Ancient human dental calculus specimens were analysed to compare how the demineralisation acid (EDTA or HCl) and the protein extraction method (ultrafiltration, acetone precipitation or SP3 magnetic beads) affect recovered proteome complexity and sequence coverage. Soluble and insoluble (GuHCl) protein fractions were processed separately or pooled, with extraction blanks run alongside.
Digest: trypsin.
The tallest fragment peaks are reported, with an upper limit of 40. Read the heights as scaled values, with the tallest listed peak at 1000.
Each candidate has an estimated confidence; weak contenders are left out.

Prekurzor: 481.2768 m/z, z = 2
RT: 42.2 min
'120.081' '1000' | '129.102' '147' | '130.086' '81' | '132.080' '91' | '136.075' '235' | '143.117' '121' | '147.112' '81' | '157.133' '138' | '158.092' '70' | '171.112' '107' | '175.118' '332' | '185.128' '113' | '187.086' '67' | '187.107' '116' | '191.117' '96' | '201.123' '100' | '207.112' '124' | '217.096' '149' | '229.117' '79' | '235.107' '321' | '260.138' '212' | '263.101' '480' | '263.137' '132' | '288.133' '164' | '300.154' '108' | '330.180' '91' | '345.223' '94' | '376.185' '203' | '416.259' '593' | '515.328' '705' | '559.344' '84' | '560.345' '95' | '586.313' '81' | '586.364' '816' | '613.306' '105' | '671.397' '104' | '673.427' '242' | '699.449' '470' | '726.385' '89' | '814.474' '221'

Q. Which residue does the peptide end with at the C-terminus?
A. Arginine (R).

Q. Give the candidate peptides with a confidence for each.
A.
* FDLAVALGR | 0.99

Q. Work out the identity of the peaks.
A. F immonium (120.081), AV-CO internal (143.117), LA-CO internal (157.133), y1-NH3 (158.092), AV internal (171.112), y1 (175.118), LA internal (185.128), DL-CO internal (201.123), DL internal (229.117), a2 (235.107), b2 (263.101), DLA internal (300.154), y3 (345.223), b3 (376.185), y4 (416.259), y5 (515.328), y6 (586.364), y7 (699.449), y8 (814.474)

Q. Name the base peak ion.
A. m/z 120.081 is due to F immonium, that is, the immonium ion of phenylalanine.

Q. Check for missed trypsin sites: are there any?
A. Missed sites: 0.

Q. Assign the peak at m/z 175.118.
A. Peak at m/z 175.118, assigned y1: the last residue (R), charge 1+.

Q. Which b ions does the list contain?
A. b2 and b3.